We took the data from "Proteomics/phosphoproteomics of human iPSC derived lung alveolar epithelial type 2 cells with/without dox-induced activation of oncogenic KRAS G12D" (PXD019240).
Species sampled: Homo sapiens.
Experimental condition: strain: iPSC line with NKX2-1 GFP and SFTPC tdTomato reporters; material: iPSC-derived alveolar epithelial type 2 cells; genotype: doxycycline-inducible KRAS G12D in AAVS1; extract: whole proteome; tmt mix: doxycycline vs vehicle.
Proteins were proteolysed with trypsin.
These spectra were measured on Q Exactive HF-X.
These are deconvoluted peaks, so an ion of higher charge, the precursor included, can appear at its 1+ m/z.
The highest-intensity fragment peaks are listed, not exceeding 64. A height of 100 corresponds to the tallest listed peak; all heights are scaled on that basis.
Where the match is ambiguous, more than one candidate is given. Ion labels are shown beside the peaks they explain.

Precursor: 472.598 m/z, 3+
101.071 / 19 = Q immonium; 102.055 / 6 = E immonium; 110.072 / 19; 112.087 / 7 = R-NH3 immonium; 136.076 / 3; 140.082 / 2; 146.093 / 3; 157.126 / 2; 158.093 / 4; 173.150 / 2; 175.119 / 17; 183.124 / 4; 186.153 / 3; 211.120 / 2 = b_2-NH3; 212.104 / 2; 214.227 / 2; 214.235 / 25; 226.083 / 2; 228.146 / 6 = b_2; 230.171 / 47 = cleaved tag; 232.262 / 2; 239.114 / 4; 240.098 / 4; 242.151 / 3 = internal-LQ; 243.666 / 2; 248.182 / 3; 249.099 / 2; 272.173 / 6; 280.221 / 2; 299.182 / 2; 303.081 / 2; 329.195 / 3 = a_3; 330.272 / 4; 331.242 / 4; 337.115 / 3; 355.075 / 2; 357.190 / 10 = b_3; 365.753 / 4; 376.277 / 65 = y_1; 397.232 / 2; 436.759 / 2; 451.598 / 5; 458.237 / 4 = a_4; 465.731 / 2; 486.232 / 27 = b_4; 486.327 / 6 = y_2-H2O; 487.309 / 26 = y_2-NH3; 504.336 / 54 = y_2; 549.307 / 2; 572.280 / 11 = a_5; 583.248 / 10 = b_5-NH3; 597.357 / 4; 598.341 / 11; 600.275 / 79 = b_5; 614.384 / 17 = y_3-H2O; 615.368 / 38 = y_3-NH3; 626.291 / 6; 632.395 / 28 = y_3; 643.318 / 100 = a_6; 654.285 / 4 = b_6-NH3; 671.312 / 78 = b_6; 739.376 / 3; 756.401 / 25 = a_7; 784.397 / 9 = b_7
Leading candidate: RAEENALQQK(tmt)
Reliability: almost certain
PTMs: a TMT 6/10/11-plex tag on K10
Monoisotopic mass: 1414.7731 Da
Explained intensity: 80%
Backbone bonds with an ion: 8 of 9
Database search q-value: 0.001
Taxon: Homo sapiens
Measured neutral mass: 1414.772 Da
Residues whose order the peaks leave open: R1-A2